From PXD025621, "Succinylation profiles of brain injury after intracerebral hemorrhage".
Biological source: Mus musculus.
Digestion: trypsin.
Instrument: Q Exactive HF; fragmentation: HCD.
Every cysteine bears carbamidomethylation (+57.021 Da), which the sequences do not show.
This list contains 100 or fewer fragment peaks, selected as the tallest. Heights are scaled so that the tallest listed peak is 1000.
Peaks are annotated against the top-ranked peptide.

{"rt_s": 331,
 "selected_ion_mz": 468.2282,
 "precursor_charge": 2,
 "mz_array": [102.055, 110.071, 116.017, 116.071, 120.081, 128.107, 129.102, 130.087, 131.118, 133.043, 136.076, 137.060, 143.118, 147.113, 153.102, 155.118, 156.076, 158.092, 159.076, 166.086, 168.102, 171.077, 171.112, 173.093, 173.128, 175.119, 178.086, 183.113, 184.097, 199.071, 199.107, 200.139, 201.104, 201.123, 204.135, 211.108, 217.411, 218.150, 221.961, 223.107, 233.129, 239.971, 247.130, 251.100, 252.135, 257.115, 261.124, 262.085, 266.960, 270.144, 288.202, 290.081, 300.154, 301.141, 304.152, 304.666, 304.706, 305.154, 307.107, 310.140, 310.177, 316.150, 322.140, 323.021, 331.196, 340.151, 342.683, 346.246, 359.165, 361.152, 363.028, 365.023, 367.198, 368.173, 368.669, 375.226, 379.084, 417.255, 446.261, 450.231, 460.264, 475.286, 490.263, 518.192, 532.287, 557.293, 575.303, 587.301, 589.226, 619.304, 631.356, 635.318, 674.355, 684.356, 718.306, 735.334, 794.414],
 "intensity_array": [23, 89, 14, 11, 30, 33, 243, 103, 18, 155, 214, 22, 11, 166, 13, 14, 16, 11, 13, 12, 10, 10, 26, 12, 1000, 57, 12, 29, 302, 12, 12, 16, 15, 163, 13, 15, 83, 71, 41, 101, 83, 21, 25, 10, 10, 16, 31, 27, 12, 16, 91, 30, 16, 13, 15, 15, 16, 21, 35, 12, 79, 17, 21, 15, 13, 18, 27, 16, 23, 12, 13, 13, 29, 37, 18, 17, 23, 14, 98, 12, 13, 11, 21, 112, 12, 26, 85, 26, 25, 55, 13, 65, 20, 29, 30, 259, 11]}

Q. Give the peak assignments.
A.
mz,ion
147.113,y1 +K
218.150,y2 +A
446.261,y3 +K[+100.0160]
575.303,y4 +E
735.334,y5 +C
368.173,y5²⁺
201.123,b2 +SL
361.152,b3 +C
718.306,b5 +EK[+100.0160]
129.102,y1-H2O
130.087,y1-NH3
200.139,y2-H2O
557.293,y4-H2O
359.165,y5-H2O²⁺
183.113,b2-H2O
173.128,a2
262.085,internal CE-CO
290.081,internal CE
300.154,internal K[+100.0160]A
518.192,internal CEK[+100.0160]
589.226,internal CEK[+100.0160]A
102.055,imm(E)
133.043,imm(C(cam))

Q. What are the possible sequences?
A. SLCEK[+100.0160]AK (99%)

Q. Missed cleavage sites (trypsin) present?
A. No missed cleavages.